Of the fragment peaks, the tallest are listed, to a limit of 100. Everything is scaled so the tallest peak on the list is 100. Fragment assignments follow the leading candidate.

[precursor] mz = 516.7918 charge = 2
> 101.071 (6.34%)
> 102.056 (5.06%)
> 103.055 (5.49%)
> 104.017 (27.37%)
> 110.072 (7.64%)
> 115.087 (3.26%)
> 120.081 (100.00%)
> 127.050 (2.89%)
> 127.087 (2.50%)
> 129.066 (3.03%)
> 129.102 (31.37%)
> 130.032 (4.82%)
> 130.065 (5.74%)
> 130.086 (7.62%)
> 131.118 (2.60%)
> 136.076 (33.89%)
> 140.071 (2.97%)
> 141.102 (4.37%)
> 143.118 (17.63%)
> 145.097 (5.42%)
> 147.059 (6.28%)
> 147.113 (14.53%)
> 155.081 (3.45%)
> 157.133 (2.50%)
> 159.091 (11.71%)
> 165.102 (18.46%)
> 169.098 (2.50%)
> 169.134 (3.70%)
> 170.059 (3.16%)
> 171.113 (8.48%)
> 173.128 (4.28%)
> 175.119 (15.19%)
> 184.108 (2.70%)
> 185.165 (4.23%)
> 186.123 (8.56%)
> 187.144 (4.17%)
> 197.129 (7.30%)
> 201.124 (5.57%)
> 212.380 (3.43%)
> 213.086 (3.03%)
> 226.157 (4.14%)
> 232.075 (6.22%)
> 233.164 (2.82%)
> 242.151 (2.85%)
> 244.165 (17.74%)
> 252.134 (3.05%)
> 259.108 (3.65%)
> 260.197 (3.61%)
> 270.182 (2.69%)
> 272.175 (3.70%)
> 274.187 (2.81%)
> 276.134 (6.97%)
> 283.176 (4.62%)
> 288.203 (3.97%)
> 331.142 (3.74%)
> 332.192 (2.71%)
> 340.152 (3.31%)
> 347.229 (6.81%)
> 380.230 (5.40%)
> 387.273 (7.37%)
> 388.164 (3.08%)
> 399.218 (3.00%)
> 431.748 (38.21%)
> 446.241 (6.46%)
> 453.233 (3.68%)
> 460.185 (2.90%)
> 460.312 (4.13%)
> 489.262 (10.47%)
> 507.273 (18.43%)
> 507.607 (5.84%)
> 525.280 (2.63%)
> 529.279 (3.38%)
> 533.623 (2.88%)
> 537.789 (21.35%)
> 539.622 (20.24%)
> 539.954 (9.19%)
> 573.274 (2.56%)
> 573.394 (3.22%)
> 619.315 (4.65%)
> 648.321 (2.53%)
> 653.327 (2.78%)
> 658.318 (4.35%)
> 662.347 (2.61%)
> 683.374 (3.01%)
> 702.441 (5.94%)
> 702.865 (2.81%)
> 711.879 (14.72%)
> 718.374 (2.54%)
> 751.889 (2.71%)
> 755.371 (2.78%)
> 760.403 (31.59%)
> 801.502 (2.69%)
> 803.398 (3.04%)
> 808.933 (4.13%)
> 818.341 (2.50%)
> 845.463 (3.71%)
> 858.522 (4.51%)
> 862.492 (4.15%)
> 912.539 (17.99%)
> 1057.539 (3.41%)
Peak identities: y(1) +K at 147.11; y(2) +L at 260.20; y(3) +S at 347.23; y(4) +I at 460.31; y(5) +I at 573.39; y(6) +E at 702.44; y(7) +V at 801.50; y(8) +G at 858.52; b(2) +C(+71.04)G at 232.08; b(3) +V at 331.14; b(4) +E at 460.19; b(5) +I at 573.27; y(1)-H2O at 129.10; y(1)-NH3 at 130.09; b(7)-H2O at 755.37; a(1) at 147.06; E immonium at 102.06
Candidate: C(+71.04)GVEIISLK, 0.40
Measured neutral mass: 1031.569 Da

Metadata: Species sampled: Mus musculus. Recorded for this sample: genotype: wild type; material: skeletal muscle; extract: integral membrane fraction (carbonate-extracted); time: adult. The protease here was trypsin.